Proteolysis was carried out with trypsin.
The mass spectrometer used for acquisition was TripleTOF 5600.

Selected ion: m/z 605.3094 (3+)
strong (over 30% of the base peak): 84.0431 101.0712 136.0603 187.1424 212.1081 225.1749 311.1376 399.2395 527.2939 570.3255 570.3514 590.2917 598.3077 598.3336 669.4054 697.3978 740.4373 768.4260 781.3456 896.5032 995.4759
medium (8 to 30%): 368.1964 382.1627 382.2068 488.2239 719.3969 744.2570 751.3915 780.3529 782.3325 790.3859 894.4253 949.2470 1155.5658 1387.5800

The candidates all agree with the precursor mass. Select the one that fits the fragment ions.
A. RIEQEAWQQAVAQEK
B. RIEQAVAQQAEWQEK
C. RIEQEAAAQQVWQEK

Option B.

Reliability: very high
Fragment matches: y4 (590.2917) | y6 (790.3859) | b3 (399.2395) | b4 (527.2939) | b5 (598.3336) | b6 (697.3978) | b7 (768.4260) | b8 (896.5032) | b3-NH3 (382.2068) | a6 (669.4054) | Imm-Q (101.0712)